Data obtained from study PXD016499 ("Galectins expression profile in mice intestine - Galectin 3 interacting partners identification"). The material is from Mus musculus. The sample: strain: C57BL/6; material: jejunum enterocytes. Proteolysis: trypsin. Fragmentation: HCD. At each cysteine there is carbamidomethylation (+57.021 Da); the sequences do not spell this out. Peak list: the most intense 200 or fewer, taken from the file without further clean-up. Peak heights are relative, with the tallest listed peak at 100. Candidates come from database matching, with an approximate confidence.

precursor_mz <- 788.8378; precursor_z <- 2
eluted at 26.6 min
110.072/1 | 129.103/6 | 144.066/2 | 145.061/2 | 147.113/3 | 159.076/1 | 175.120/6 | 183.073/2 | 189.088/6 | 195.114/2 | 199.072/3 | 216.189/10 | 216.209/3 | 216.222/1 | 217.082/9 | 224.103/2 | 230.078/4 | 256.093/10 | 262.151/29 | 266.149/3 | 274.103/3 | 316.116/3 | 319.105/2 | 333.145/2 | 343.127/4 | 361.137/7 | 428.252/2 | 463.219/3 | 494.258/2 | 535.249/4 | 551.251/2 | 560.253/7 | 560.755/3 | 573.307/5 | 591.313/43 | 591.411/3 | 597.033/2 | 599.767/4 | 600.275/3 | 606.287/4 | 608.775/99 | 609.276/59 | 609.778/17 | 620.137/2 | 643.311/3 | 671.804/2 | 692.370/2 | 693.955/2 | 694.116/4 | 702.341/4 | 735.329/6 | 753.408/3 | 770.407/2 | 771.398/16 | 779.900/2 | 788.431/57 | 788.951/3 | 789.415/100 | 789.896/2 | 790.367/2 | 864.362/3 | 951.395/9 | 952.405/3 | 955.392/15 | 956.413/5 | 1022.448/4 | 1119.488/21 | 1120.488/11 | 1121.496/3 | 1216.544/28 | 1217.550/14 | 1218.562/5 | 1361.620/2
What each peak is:
y1 +R: 175.120
y2 +S: 262.151
y5 +TGD: 535.249
y6 +A: 606.287
y7 +E: 735.329
y8 +E: 864.362
y9 +S: 951.395
y10 +A: 1022.448
y11 +P: 1119.488
y11^2+: 560.253
y12 +P: 1216.544
y12^2+: 608.775
b2 +DT: 217.082
b3 +G: 274.103
b4 +S: 361.137
y11-H2O^2+: 551.251
y12-H2O^2+: 599.767
y14-H2O^2+: 671.804
b2-H2O: 199.072
b3-H2O: 256.093
b4-H2O: 343.127
a2: 189.088
int. GS: 145.061
int. TG: 159.076
int. PP: 195.114
int. PPA: 266.149
y11^2+ isotope: 560.755
y12^2+ isotope: 609.276
y12^2+ 2nd isotope: 609.778
y9 isotope: 952.405
y11 isotope: 1120.488
y11 2nd isotope: 1121.496
y12 isotope: 1217.550
y12 2nd isotope: 1218.562
Candidate: DTGSPPASEEATGDSR
Match confidence: very high
Mods: none | Formula: C61H97N19O30 | Precursor mass error: -2.4 ppm | Intensity explained: 54% | Cleavages seen: 12 of 15 | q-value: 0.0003 | Source protein: KICSTOR complex protein ITFG2 (Itfg2, Q91WI7) | Species: Mus musculus